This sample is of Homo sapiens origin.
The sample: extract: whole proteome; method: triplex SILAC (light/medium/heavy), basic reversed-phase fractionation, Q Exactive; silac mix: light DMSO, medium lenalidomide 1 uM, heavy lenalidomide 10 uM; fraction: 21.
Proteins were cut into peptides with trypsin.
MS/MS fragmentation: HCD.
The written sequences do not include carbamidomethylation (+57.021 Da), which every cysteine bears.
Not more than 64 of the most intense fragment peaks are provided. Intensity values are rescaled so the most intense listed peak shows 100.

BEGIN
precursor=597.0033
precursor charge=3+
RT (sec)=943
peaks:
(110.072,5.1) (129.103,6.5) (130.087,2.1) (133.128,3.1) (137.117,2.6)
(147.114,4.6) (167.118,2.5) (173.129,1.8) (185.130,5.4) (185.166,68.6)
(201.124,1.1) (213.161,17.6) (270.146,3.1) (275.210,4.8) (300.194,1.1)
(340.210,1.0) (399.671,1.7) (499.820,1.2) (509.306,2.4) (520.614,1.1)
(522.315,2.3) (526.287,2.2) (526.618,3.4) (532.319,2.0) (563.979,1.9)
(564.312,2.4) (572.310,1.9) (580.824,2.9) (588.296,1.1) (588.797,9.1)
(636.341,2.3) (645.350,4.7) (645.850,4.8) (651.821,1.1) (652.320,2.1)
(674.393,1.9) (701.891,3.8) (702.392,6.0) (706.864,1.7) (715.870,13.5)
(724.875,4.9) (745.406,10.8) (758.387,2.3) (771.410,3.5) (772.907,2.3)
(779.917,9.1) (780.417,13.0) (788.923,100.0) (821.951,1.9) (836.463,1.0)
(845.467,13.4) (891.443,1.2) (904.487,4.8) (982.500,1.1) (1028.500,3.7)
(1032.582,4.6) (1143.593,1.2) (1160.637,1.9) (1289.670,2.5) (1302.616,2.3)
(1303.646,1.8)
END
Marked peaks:
m/z 147.114: y1 +K
m/z 275.210: y2 +K
m/z 674.393: y5 +RNE
m/z 904.487: y7 +TE
m/z 1032.582: y8 +K
m/z 1160.637: y9 +Q
m/z 580.824: y9 2+
m/z 1289.670: y10 +E
m/z 645.350: y10 2+
m/z 701.891: y11 2+ +I
m/z 745.406: y12 2+ +S
m/z 788.923: y13 2+ +S
m/z 526.287: y13 3+
m/z 845.467: y14 2+ +I
m/z 563.979: y14 3+
m/z 213.161: b2 +VI
m/z 300.194: b3 +S
m/z 821.951: b14 2+
m/z 129.103: y1-H2O
m/z 130.087: y1-NH3
m/z 572.310: y9-NH3 2+
m/z 636.341: y10-H2O 2+
m/z 779.917: y13-H2O 2+
m/z 780.417: y13-NH3 2+
m/z 836.463: y14-H2O 2+
m/z 185.166: a2
m/z 173.129: int IS-CO
m/z 201.124: int IS
m/z 526.618: y13 3+ 13C
m/z 564.312: y14 3+ 13C
m/z 645.850: y10 2+ 13C
m/z 702.392: y11 2+ 13C
Possible identities:
- VISSIEQKTERNEKK [99%]
Theoretical neutral mass: 1787.9741 Da
From protein: 14-3-3 protein beta/alpha (YWHAB, P31946)
Precursor neutral mass: 1787.988 Da
Residues the ladder does not order: T9-E10, R11-E13